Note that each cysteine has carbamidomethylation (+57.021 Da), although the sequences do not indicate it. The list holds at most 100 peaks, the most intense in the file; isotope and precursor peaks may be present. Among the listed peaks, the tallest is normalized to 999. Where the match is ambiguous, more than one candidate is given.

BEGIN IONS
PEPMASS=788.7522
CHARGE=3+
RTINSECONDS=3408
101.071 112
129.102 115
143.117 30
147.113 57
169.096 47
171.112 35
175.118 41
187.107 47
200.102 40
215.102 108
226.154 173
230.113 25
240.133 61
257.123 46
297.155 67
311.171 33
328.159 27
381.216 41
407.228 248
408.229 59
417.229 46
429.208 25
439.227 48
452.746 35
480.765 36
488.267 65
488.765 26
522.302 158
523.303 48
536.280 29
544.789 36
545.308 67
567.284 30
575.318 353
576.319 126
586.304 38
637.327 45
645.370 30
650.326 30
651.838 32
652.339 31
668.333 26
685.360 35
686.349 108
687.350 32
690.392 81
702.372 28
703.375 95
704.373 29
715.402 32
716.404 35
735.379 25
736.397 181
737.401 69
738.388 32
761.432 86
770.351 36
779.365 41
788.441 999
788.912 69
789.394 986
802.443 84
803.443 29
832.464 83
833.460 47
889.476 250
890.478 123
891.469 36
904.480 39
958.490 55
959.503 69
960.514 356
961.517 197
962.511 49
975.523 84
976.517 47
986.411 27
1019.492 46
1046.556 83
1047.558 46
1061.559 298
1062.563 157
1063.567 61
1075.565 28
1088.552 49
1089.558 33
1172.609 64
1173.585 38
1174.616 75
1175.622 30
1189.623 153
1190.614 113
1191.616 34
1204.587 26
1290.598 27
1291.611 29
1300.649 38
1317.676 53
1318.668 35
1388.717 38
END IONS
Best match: VDPKPAQPAAAQQTASVQPAPYK via the M+1 peak (prob. 90%)
Mods: none | Calculated monoisotopic mass: 2362.2281 Da | Matched intensity: 59% | Cleavages seen: 15 of 22 | Neutral mass: 2363.235 Da (M+1 peak) | Order not fixed by the main ion series: V1-D2, P3-Q7, P19-A20, P21-Y22
Ions assigned:
- Q immonium, 101.071
- y1-H2O+, 129.102
- y1+, 147.113
- internal PA, 169.096
- a2+, 187.107
- internal AQ, 200.102
- b2+, 215.102
- internal PK, 226.154
- internal QT, 230.113
- internal PAA, 240.133
- internal QQ, 257.123
- internal PAQ, 297.155
- internal PAAA, 311.171
- internal AQQ, 328.159
- y3+, 407.228
- y3+ M+1, 408.229
- b8++, 417.229
- internal AQQT, 429.208
- internal PAAAQ, 439.227
- b9++, 452.746
- y9++, 480.765
- b10++, 488.267
- b10++ M+1, 488.765
- internal PKPAQ, 522.302
- internal PKPAQ M+1, 523.303
- internal PAQPAA, 536.280
- internal PAAAQQ, 567.284
- y5+, 575.318
- y5+ M+1, 576.319
- y11-H2O++, 586.304
- b13++, 651.838
- b13++ M+1, 652.339
- y6-NH3+, 686.349
- y6-NH3+ M+1, 687.350
- b14++, 702.372
- y6+, 703.375
- y6+ M+1, 704.373
- b7+, 736.397
- b7+ M+1, 737.401
- y7+, 802.443
- y7+ M+1, 803.443
- y8+, 889.476
- y8+ M+1, 890.478
- b9+, 904.480
- b10-NH3+, 958.490
- y9+, 960.514
- y9+ M+1, 961.517
- b10+, 975.523
- b11+, 1046.556
- b11+ M+1, 1047.558
- y10+, 1061.559
- y10+ M+1, 1062.563
- y10+ M+2, 1063.567
- b12+, 1174.616
- b12+ M+1, 1175.622
- y11+, 1189.623
- y12-NH3+, 1300.649
- y12+, 1317.676
- y12+ M+1, 1318.668
- y13+, 1388.717

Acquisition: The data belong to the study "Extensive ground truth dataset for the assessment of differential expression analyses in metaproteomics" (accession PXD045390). Proteins were subjected to digestion with trypsin. Mass spectrometer: Orbitrap Exploris 480. Fragmentation method: HCD.